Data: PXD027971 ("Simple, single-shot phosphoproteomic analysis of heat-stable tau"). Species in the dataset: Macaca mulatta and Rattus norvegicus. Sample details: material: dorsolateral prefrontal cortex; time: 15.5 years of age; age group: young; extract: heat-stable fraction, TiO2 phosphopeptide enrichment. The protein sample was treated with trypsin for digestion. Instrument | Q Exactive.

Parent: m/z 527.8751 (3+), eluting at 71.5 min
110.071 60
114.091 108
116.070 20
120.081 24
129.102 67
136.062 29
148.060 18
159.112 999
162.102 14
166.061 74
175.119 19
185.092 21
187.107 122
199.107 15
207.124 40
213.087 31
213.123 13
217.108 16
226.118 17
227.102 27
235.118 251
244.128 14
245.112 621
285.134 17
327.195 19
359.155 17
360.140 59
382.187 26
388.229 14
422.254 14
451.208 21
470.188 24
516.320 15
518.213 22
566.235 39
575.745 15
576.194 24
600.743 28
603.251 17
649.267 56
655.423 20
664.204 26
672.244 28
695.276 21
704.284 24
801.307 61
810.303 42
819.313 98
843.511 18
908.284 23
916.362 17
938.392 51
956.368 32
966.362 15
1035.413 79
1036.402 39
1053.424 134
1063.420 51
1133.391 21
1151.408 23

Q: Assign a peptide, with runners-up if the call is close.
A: SVPHFS[+79.9663]DEDKDPE
How sure: secure
Alternatives: none close

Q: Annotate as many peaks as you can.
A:
  110.071 imm H
  120.081 imm F
  148.060 y1
  159.112 a2
  185.092 int. DP-CO
  187.107 b2
  207.124 int. PH-CO
  213.087 int. DP
  227.102 y2-H2O
  235.118 int. PH
  244.128 int. DK
  245.112 y2
  285.134 int. HF
  359.155 int. DKD
  360.140 y3
  382.187 int. PHF
  600.743 y10-H3PO4^2
  649.267 y11-H3PO4^2
  1063.420 y9-H3PO4

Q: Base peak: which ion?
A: m/z 159.112 = a2; the first 2 residues (SV), charge 1+, minus CO.